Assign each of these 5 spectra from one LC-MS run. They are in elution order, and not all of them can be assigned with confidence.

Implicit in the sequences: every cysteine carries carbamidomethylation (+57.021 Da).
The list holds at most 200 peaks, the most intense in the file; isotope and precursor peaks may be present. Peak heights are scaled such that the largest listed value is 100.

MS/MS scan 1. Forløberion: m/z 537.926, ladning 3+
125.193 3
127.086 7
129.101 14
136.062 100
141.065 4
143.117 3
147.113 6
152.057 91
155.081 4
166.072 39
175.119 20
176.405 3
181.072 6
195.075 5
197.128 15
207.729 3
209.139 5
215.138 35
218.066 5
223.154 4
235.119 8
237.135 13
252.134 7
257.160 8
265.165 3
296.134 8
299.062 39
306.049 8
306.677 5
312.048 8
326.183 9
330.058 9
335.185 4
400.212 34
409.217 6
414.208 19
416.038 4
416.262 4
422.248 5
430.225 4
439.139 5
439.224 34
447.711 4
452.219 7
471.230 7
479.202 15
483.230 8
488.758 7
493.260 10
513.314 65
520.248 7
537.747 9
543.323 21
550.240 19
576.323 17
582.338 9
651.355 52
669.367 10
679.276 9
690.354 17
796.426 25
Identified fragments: [(175.119, "y1 +R"), (416.262, "y3 +QI"), (513.314, "y4 +P"), (257.160, "y4^2+"), (651.355, "b6"), (326.183, "b6^2+"), (550.240, "b10^2+"), (582.338, "y5-98"), (669.367, "y6-98"), (335.185, "y6-98^2+"), (520.248, "b5-18"), (690.354, "b7-18"), (414.208, "b8-18^2+"), (215.138, "a2"), (296.134, "int(GTH)"), (409.217, "int(LGTH)")]
Candidates, best first:
1. ELGTHLGHSS[Phospho]PQIR	likely, 80%
2. ELGT[Phospho]HLGHSSPQIR	unlikely, 5%
3. ELGTHLGHS[Phospho]SPQIR	unlikely, 5%

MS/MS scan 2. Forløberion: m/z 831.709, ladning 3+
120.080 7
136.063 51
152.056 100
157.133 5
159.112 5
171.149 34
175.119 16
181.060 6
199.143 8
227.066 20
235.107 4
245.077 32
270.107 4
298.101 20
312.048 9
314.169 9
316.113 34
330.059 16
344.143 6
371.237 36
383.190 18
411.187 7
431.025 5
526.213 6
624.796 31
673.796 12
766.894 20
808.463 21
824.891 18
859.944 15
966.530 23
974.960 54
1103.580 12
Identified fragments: [(175.119, "y1 +R"), (371.237, "y3 +PV"), (824.891, "y16^2+"), (245.077, "b2 +ED"), (316.113, "b3 +A"), (808.463, "y8-98"), (966.530, "y10-98"), (227.066, "b2-18"), (298.101, "b3-18"), (411.187, "b4-18"), (526.213, "b5-18"), (344.143, "int(LDD)")]
Candidates, best first:
1. EDALDDSVSSSSVHASPLASS[Phospho]PVR	likely, 65%
2. EDALDDSVSSSSVHASPLAS[Phospho]SPVR	unlikely, 20%

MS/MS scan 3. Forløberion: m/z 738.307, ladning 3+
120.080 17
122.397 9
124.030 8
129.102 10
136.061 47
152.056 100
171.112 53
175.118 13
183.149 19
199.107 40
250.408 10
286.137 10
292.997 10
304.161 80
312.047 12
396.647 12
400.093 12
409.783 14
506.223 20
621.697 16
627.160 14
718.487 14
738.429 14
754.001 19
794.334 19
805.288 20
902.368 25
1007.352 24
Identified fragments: [(175.118, "y1 +R"), (304.161, "y2 +E"), (506.223, "y4 +SD"), (621.697, "y10^2+"), (199.107, "b2 +TP"), (805.288, "y7-98"), (1007.352, "y9-98"), (902.368, "y16-98^2+"), (171.112, "a2"), (120.080, "immonium F")]
Candidates, best first:
1. TPLSFTNPLHSDDS[Phospho]DSDER	likely, 80%
2. TPLSFTNPLHS[Phospho]DDSDSDER	unlikely, 5%

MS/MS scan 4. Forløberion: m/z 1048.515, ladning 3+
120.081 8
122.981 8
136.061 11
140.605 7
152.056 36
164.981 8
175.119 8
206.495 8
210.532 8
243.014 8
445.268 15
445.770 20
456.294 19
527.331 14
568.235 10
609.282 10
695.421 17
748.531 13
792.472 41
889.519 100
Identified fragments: [(175.119, "y1 +R"), (456.294, "y4 +PLA"), (527.331, "y5 +A"), (695.421, "y7 +PA"), (792.472, "y8 +P"), (889.519, "y9 +P"), (445.268, "y9^2+"), (120.081, "immonium F")]
Candidates, best first:
1. LSGINEIPRPFS[Phospho]PPVTSNTS[Phospho]PPPAAPLAR	unlikely, 20%
2. LS[Phospho]GINEIPRPFS[Phospho]PPVTSNTSPPPAAPLAR	unlikely, 5%
3. LS[Phospho]GINEIPRPFSPPVTSNTS[Phospho]PPPAAPLAR	unlikely, 5%
4. LSGINEIPRPFS[Phospho]PPVTS[Phospho]NTSPPPAAPLAR	unlikely, 5%

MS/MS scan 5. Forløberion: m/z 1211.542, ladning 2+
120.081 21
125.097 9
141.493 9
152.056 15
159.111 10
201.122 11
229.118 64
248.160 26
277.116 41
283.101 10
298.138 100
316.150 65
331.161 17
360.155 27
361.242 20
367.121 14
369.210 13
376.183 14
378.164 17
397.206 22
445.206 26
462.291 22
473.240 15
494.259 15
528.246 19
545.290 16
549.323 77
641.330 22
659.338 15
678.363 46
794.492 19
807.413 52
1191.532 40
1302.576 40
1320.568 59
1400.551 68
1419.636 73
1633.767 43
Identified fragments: [(248.160, "y2 +TK"), (361.242, "y3 +L"), (462.291, "y4 +T"), (549.323, "y5 +S"), (678.363, "y6 +E"), (807.413, "y7 +E"), (229.118, "b2 +VE"), (316.150, "b3 +S"), (1191.532, "y11-98"), (1320.568, "y12-98"), (1400.551, "y12-18"), (1419.636, "y13-98"), (1633.767, "y15-98"), (298.138, "b3-18"), (397.206, "b4-18"), (201.122, "a2"), (277.116, "int(FE)"), (360.155, "int(FET-18)"), (376.183, "int(VFE)"), (378.164, "int(FET)"), (120.081, "immonium F")]
Candidates, best first:
1. VESVFETLVEDS[Phospho]AEEESTLTK	confident, 99%
Mods: phosphorylation on S12; Calculated mass: 2421.0724 Da; Stretches of unproven order: V1-E2, V4-E14, T20-K21

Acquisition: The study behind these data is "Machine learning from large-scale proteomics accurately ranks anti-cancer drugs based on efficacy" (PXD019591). The sample material stems from Homo sapiens. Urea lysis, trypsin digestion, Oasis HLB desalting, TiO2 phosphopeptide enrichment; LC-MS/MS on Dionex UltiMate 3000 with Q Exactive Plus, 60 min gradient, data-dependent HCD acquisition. Conditions of this sample: material: cancer cell line. Protease used: trypsin. The spectra were recorded on Q Exactive Plus.